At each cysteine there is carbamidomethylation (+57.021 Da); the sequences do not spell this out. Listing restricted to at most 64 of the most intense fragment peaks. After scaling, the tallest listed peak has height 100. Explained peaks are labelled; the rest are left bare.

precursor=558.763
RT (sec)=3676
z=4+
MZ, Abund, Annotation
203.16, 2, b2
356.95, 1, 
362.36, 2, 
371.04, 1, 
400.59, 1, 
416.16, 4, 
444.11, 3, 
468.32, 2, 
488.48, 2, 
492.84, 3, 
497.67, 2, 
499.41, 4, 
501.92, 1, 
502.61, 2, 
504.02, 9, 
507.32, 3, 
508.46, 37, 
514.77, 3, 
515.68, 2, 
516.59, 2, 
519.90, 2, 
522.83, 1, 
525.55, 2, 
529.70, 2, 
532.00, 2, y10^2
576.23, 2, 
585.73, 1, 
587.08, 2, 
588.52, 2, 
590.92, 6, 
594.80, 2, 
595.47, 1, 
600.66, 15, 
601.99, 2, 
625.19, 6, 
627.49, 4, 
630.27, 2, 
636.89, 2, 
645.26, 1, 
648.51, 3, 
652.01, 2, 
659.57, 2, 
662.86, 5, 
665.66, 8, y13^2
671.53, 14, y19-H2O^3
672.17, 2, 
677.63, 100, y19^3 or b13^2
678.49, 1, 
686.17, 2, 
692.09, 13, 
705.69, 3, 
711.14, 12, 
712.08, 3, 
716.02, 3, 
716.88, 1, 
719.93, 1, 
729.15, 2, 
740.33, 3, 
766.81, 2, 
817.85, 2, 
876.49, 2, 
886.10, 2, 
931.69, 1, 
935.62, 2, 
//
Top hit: SDPYHTTTGPLSPSKDCGSPK [99%]
Modifications: only the fixed ones
Elemental formula: C94H146N26O35S
Calculated mass: 2231.0165 Da
Matched intensity: 38%
Backbone bonds with an ion: 3 of 20
From protein: Gap junction alpha-1 protein (GJA1, P18246)
Protein's organism: Bos taurus
Observed mass: 2231.023 Da
Order not fixed by the main ion series: S1-D2, P3-T8, G9-L11, S12-K21

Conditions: Source species: Bos taurus. Sample conditions: material: brain cortex; health: healthy; treatment: aged (16-24 years). The digestion used trypsin. Spectra from LTQ Orbitrap, fragmentation method CID. Fragment masses are of low resolution, good to about 0.5 m/z.